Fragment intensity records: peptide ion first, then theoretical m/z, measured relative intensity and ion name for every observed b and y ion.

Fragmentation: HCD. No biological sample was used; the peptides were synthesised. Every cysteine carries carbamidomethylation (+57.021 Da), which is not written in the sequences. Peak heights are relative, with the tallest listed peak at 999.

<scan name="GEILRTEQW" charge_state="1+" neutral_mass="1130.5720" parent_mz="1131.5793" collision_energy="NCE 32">
<mz>300.155 333.156 413.239 563.246 569.341 670.388 719.347 799.431 927.489 945.515</mz>
<height>218 26 51 31 145 48 39 323 143 999</height>
<label>"b3" "y2" "b4" "y4" "b5" "b6" "y5" "b7" "b8" "y7"</label>
</scan>

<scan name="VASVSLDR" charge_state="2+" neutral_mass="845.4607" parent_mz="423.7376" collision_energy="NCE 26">
<mz>171.113 175.119 258.145 290.146 295.169 338.685 357.213 374.203 403.230 490.262 589.330 676.362 747.400</mz>
<height>347 45 72 16 11 17 6 12 46 406 140 999 323</height>
<label>"b2" "y1" "b3" "y2" "y5++" "y6++" "b4" "y7++" "y3" "y4" "y5" "y6" "y7"</label>
</scan>

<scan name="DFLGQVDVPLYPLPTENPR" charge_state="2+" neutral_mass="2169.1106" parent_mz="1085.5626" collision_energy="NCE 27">
<mz>263.103 272.172 376.187 386.215 433.208 515.257 561.267 648.851 660.335 713.358 775.362 826.442 874.430 923.495 1084.567 1086.558 1199.642 1247.631 1296.695 1395.763 1510.790 1609.858</mz>
<height>54 27 45 25 25 14 76 20 99 133 112 15 197 402 15 119 17 45 999 73 177 66</height>
<label>"b2" "y2" "b3" "y3" "b4" "y4" "b5" "y11++" "b6" "y6" "b7" "y7" "b8" "y8" "b10" "y9" "y10" "b11" "y11" "y12" "y13" "y14"</label>
</scan>

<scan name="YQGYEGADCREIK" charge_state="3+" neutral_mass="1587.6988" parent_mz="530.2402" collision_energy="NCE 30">
<mz>147.113 260.197 292.129 349.151 353.189 446.221 474.732 539.253 620.785 649.296 713.325 820.398 891.435 948.457 1077.499</mz>
<height>74 65 161 31 72 12 100 91 65 999 124 26 16 36 20</height>
<label>"y1" "y2" "b2" "b3" "y5++" "y7++" "y8++" "y9++" "y10++" "y11++" "y12++" "y6" "y7" "y8" "y9"</label>
</scan>

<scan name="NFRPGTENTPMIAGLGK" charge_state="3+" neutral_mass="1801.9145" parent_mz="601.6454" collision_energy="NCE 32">
<mz>147.113 204.134 317.218 374.240 393.731 418.220 445.277 458.717 509.241 558.361 673.342 689.401 771.409 786.454 802.384 887.502 916.427 1017.475</mz>
<height>198 165 57 221 599 310 390 116 159 297 86 330 117 999 401 54 392 181</height>
<label>"y1" "y2" "y3" "y4" "y8++" "b3" "y5" "b8++" "b9++" "y6" "b6" "y7" "y15++" "y8" "b7" "y9" "b8" "b9"</label>
</scan>

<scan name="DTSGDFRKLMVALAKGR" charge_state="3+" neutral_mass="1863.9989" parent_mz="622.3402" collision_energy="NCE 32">
<mz>175.119 216.140 217.082 232.140 272.682 304.114 308.200 357.735 360.235 361.135 423.255 431.272 454.217 476.162 479.797 510.759 543.844 544.357 576.279 615.394 625.814 661.332 695.429 714.462 717.874 752.943 753.393 779.332 781.453 824.969 845.503 907.427 958.587 1020.511 1151.551</mz>
<height>160 22 400 106 102 17 114 135 202 21 91 572 11 48 61 196 14 579 152 933 103 97 382 342 53 76 44 18 334 999 192 53 24 35 46</height>
<label>"y1" "y4++" "b2" "y2" "y5++" "b3" "y6++" "y7++" "y3" "b4" "y8++" "y4" "b8++" "b5" "y9++" "b9++" "y10++" "y5" "b10++" "y6" "b11++" "b12++" "y12++" "y7" "b13++" "y13++" "b14++" "b7" "y14++" "y15++" "y8" "b8" "y9" "b9" "b10"</label>
</scan>

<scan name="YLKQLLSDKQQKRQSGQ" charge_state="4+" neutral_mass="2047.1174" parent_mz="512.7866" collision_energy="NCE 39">
<mz>147.076 204.098 277.155 405.250 480.254 533.308 544.302 575.290 601.815 645.331 646.392 701.873 703.385 758.416 831.443 959.502</mz>
<height>999 106 99 55 53 504 230 183 57 456 212 198 213 118 244 184</height>
<label>"y1" "y2" "b2" "b3" "y8++" "b4" "y9++" "y5" "y10++" "y11++" "b5" "y12++" "y6" "y13++" "y7" "y8"</label>
</scan>

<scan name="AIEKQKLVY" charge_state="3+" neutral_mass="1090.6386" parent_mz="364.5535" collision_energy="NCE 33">
<mz>182.081 185.128 281.150 389.745 394.234 454.266 510.808 522.329 570.325 650.387 778.482 811.504 907.525</mz>
<height>999 223 128 62 14 35 15 83 78 42 58 19 21</height>
<label>"y1" "b2" "y2" "y6++" "y3" "y7++" "y8++" "y4" "b5" "y5" "y6" "b7" "y7"</label>
</scan>

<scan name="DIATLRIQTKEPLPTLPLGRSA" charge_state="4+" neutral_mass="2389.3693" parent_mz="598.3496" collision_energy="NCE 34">
<mz>177.087 229.118 300.155 300.677 357.219 390.210 392.240 401.203 456.269 460.273 503.294 512.811 526.307 561.338 574.337 600.346 626.370 635.362 670.388 683.888 689.906 713.430 721.427 740.430 783.472 788.956 814.478 839.480 896.022 911.531 1012.579 1029.602 1121.668 1269.716</mz>
<height>9 169 44 753 34 198 5 25 58 4 235 10 12 14 5 999 71 34 30 32 11 51 64 81 27 8 30 93 38 114 29 8 11 21</height>
<label>"y2" "b2" "b3" "y6++" "y7++" "y4" "b7++" "b4" "y9++" "y13+++" "y5" "y10++" "b14+++" "y11++" "y16+++" "y6" "y17+++" "b11++" "b6" "b12++" "y13++" "y7" "y20+++" "y14++" "b7" "b14++" "y8" "b15++" "b16++" "y9" "b9" "b19++" "y11" "b11"</label>
</scan>

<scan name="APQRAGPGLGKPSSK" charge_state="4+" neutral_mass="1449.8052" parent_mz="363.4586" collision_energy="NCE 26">
<mz>147.113 169.097 209.618 227.132 234.145 262.651 273.666 290.840 291.161 302.177 321.177 358.719 368.198 385.560 387.229 418.230 424.741 428.246 435.756 453.251 453.257 460.597 464.267 499.785 546.325 577.836 581.315 603.346 641.865 716.430 735.390 773.452 848.474 905.495</mz>
<height>72 41 174 17 50 7 9 37 18 18 58 39 19 39 31 415 12 364 76 8 8 999 9 8 15 27 32 131 80 18 23 46 11 11</height>
<label>"y1" "b2" "y4++" "b4++" "y2" "b5++" "y5++" "y9+++" "b6++" "y6++" "y3" "y7++" "b8++" "y12+++" "y8++" "y4" "b9++" "y13+++" "y9++" "b10++" "b4" "y14+++" "y10++" "y11++" "y5" "y12++" "b6" "y6" "y13++" "y7" "b8" "y8" "b9" "b10"</label>
</scan>

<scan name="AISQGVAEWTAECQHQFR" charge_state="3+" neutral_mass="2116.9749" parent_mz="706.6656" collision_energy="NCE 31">
<mz>175.119 185.128 272.160 322.187 358.185 400.219 438.201 450.246 457.241 502.722 538.241 587.305 588.764 681.804 715.363 746.325 781.844 831.378 859.889 875.394 923.918 967.434 1004.437 1075.474 1176.521 1362.601 1491.643 1562.681 1718.770</mz>
<height>274 941 180 427 27 23 80 518 62 81 271 580 467 623 288 348 988 179 898 677 79 414 676 987 999 526 188 264 18</height>
<label>"y1" "b2" "b3" "y2" "y5++" "b4" "y6++" "y3" "b5" "y7++" "y8++" "y4" "y9++" "y10++" "y5" "y11++" "y12++" "y13++" "y14++" "y6" "y15++" "y16++" "y7" "y8" "y9" "y10" "y11" "y12" "y14"</label>
</scan>